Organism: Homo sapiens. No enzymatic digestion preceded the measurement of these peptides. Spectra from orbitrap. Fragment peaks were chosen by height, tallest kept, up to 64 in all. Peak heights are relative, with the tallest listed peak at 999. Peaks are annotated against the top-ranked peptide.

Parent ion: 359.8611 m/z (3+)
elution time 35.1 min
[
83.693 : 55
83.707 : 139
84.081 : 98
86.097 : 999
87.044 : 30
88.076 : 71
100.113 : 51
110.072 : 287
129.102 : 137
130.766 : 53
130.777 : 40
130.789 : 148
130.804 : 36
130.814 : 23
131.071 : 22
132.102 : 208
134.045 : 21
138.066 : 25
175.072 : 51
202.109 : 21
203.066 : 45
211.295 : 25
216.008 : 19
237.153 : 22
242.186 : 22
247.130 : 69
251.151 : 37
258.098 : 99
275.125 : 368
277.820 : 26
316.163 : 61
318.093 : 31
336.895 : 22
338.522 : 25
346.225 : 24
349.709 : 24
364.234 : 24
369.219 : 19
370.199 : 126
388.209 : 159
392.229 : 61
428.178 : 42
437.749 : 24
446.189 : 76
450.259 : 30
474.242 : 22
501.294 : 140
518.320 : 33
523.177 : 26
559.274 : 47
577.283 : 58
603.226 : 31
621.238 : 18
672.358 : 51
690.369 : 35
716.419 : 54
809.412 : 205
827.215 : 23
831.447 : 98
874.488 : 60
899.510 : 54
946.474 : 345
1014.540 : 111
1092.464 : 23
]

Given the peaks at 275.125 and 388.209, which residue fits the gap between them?
The gap is 113.084, which matches leucine or isoleucine (L/I), residue mass 113.084.

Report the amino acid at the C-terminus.
Leucine or isoleucine (L/I)

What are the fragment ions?
132.102  y1 +L
247.130  y2 +D
577.283  y5 +KSD
690.369  y6 +L
275.125  b2 +HH
138.066  b2++
388.209  b3 +I
501.294  b4 +L
251.151  b4++
716.419  b6 +KS
831.447  b7 +D
946.474  b8 +D
559.274  y5-H2O
672.358  y6-H2O
370.199  b3-H2O
349.709  b6-H2O++
175.072  internal-SD-CO
203.066  internal-SD
242.186  internal-LK
318.093  internal-SDD
364.234  internal-HIL
446.189  internal-KSDD
84.081  Imm-K-NH3
86.097  Imm-L/I
110.072  Imm-H

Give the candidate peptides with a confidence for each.
1. HHILKSDDL - 99%